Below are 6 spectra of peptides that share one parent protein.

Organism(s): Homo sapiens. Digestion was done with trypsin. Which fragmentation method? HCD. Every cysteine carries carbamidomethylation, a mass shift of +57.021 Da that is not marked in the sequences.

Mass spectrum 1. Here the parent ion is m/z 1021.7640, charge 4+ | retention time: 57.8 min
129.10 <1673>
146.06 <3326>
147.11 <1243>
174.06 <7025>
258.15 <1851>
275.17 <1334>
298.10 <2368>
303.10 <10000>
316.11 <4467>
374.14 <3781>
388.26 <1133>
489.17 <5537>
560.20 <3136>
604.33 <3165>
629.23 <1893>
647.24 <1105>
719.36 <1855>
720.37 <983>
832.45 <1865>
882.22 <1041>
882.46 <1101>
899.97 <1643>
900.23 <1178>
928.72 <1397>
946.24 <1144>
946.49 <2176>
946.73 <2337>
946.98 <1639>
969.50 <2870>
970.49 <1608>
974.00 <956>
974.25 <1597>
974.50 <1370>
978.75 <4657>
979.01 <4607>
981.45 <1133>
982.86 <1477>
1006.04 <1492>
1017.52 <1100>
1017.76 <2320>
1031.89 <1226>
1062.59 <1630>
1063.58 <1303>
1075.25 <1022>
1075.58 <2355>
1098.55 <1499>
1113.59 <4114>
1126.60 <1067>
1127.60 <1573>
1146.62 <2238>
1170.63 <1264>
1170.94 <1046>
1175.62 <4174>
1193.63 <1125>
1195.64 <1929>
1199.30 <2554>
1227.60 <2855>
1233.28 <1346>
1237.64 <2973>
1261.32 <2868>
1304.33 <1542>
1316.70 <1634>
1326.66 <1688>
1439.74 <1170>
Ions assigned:
129.10 y1-H2O
146.06 a1
147.11 y1
174.06 b1
258.15 y2-NH3
275.17 y2
298.10 internal-EAD-H2O
303.10 b2
316.11 internal-EAD
374.14 b3
388.26 y3
489.17 b4
560.20 b5
604.33 y5
629.23 b6-H2O
647.24 b6
719.36 y6
720.37 y12(2+)
832.45 y7
946.24 y33(4+)
946.49 y33(4+) isotope
969.50 y8
1006.04 y17(2+)
1017.52 precursor-NH3(4+)
1062.59 y18(2+)
1075.25 y27(3+)
1075.58 y27(3+) isotope
1098.55 y9
1113.59 y28(3+)
1126.60 y19(2+)
1146.62 y29(3+)
1175.62 y30(3+)
1199.30 y31(3+)
1227.60 y10
1237.64 y32(3+)
1261.32 y33(3+)
1304.33 y34(3+)
1326.66 y11
1439.74 y12
Candidate: (ac)-MEADASVDMFSKVLEHQLLQTTKLVEEHLDSEIQK, probability 99%

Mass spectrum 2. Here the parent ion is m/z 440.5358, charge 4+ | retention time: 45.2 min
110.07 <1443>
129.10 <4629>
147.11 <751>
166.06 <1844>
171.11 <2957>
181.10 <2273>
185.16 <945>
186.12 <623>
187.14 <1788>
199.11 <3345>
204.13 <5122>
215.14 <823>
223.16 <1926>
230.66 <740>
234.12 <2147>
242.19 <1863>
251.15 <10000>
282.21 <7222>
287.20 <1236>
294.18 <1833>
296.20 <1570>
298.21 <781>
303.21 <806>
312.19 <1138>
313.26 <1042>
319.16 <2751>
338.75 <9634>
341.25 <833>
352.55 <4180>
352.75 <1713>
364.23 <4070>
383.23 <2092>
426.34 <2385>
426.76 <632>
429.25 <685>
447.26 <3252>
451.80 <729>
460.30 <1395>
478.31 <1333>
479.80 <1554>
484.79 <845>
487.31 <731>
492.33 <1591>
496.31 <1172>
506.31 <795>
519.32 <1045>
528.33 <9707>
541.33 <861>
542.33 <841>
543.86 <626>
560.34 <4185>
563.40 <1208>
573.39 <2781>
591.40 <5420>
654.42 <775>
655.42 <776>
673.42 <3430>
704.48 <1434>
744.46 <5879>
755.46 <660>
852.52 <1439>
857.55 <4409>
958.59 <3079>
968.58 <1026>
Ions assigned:
110.07 H immonium
129.10 y1-H2O
147.11 y1
171.11 internal-PT-CO
181.10 internal-PT-H2O
186.12 y2-H2O
187.14 internal-TL-CO
199.11 internal-PT
204.13 y2
215.14 internal-TL
223.16 a2
242.19 internal-IK
251.15 b2
287.20 b5-H2O(2+)
294.18 internal-IPT-H2O
296.20 b5(2+)
298.21 internal-LAL
312.19 internal-IPT
319.16 y3
341.25 internal-IKV
352.55 y10(3+)
352.75 b6(2+)
364.23 b3
383.23 internal-PTLA
429.25 y4-H2O
447.26 y4
451.80 b8(2+)
479.80 y9(2+)
492.33 b4
496.31 internal-PTLAL
519.32 y10-H2O(2+)
528.33 y10(2+)
542.33 y5-H2O
543.86 b10(2+)
560.34 y5
563.40 a5
573.39 b5-H2O
591.40 b5
655.42 y6-H2O
673.42 y6
704.48 b6
744.46 y7
857.55 y8
958.59 y9
Candidate: LHIKVIPTLALLKDGK, probability 99%

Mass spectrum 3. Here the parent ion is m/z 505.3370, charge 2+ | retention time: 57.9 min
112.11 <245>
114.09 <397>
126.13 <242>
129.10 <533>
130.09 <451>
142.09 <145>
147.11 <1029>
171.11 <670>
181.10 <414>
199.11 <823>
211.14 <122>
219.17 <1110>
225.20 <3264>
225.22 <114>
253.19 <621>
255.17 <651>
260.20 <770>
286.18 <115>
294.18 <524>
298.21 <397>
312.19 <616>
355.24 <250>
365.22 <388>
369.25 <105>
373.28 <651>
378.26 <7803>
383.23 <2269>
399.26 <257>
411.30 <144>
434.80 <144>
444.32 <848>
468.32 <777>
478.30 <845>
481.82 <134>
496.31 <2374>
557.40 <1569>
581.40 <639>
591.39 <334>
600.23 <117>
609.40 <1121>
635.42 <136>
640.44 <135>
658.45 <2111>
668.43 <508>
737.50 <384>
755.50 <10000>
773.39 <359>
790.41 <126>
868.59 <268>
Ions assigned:
114.09 a1
129.10 y1-H2O
130.09 y1-NH3
142.09 b1
147.11 y1
171.11 internal-PT-CO
181.10 internal-PT-H2O
199.11 internal-PT
211.14 internal-IP
255.17 b2
260.20 y2
286.18 internal-TLA
294.18 internal-IPT-H2O
298.21 internal-LAL
312.19 internal-IPT
369.25 y7-H2O(2+)
373.28 y3
378.26 y7(2+)
383.23 internal-PTLA
399.26 internal-TLAL
411.30 internal-LALL
434.80 y8(2+)
444.32 y4
496.31 internal-PTLAL
557.40 y5
609.40 internal-PTLALL
640.44 y6-H2O
658.45 y6
737.50 y7-H2O
755.50 y7
868.59 y8
Candidate: (ac)-VIPTLALLK, probability 99%

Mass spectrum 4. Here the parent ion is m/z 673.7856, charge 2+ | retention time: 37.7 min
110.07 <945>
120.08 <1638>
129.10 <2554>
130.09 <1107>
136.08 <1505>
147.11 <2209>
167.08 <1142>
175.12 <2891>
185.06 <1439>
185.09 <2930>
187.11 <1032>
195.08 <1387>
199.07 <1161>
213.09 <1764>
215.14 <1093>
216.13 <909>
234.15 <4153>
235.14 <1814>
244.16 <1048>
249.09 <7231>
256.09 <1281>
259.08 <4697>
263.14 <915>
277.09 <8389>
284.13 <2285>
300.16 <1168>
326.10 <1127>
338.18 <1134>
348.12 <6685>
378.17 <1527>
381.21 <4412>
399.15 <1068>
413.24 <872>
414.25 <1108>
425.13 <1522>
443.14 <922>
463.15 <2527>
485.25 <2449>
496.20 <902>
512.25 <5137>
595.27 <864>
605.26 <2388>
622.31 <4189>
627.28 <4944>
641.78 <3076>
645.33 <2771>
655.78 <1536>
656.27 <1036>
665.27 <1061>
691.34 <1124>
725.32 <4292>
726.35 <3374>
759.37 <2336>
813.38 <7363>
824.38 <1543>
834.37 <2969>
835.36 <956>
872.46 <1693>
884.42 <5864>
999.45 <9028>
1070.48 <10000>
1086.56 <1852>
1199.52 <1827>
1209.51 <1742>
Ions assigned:
120.08 F immonium
129.10 y1-H2O
130.09 y1-NH3
147.11 y1
187.11 internal-SV
213.09 b2-CH4SO
216.13 y2-H2O
234.15 y2
249.09 a2
259.08 b2-H2O
277.09 b2
284.13 b3-CH4SO
348.12 b3
381.21 y3
399.15 b4-CH4SO
463.15 b4
512.25 y4
627.28 y5
641.78 precursor-CH4SO(2+)
665.27 precursor-NH3(2+)
726.35 y6
813.38 y7
884.42 y8
999.45 y9
1070.48 y10
1199.52 y11
Candidate: M(ox)EADASVDMFSK, probability 99%

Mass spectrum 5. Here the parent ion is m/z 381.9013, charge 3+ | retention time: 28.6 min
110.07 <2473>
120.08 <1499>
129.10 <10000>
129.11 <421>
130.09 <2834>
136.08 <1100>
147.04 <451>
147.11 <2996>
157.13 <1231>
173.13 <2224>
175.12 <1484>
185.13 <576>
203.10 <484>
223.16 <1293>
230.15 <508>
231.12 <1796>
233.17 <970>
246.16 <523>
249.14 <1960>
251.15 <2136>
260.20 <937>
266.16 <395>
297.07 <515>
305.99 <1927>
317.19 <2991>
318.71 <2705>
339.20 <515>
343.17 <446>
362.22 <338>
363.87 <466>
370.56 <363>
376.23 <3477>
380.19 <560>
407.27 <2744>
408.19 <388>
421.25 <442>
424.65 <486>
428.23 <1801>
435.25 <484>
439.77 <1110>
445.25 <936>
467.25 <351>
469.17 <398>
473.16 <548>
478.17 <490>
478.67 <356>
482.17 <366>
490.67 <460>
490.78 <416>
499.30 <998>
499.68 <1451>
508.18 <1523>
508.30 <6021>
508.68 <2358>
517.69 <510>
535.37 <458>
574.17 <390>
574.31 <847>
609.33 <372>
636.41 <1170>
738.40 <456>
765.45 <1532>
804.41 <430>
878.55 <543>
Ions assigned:
110.07 H immonium
120.08 F immonium
129.10 y1-H2O
130.09 y1-NH3
147.11 y1
223.16 internal-HL-CO
230.15 internal-TK
249.14 b2-NH3
251.15 internal-HL
260.20 y2
266.16 b2
318.71 y5(2+)
339.20 y8(3+)
362.22 b3-NH3
376.23 precursor-NH3(3+)
380.19 internal-HLE
407.27 y3
439.77 y7(2+)
490.78 b8-NH3(2+)
499.30 b8(2+)
508.30 y8(2+)
535.37 y4
609.33 b5
636.41 y5
765.45 y6
878.55 y7
Candidate: KHLETKFLK, probability 99%

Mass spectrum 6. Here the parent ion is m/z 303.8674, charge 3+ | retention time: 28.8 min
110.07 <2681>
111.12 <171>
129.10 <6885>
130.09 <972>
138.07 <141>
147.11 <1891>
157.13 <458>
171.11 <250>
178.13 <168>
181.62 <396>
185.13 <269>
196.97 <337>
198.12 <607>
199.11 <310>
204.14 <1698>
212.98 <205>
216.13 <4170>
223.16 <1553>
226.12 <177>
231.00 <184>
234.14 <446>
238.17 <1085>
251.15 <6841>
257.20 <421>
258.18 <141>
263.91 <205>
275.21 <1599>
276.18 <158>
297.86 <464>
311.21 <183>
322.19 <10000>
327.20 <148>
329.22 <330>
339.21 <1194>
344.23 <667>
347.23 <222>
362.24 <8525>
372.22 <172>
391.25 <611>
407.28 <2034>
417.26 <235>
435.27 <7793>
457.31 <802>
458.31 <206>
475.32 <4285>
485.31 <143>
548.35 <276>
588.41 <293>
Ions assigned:
110.07 H immonium
129.10 y1-H2O
130.09 y1-NH3
147.11 y1
157.13 internal-LA-CO
181.62 y3(2+)
185.13 internal-LA
198.12 internal-SK-H2O
216.13 internal-SK
223.16 a2
238.17 y4(2+)
251.15 b2
257.20 y2-H2O
258.18 y2-NH3
275.21 y2
297.86 precursor-H2O(3+)
311.21 internal-LSK-H2O
322.19 b3
329.22 internal-LSK
344.23 y3-H2O
362.24 y3
407.28 a4
417.26 b4-H2O
435.27 b4
457.31 y4-H2O
475.32 y4
548.35 b5
588.41 y5
Candidate: HLAILSKK, probability 99%

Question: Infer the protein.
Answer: Thioredoxin domain-containing protein 9 (TXNDC9, O14530).

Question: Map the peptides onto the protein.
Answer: MEADASVDMFSK (1-12), MEADASVDMFSKVLEHQLLQTTKLVEEHLDSEIQK (1-35), HLAILSKK (110-117), KHLETKFLK (117-125), LHIKVIPTLALLKDGK (138-153), VIPTLALLK (142-150).

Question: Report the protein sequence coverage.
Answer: 30% of the sequence (67 out of 226 residues).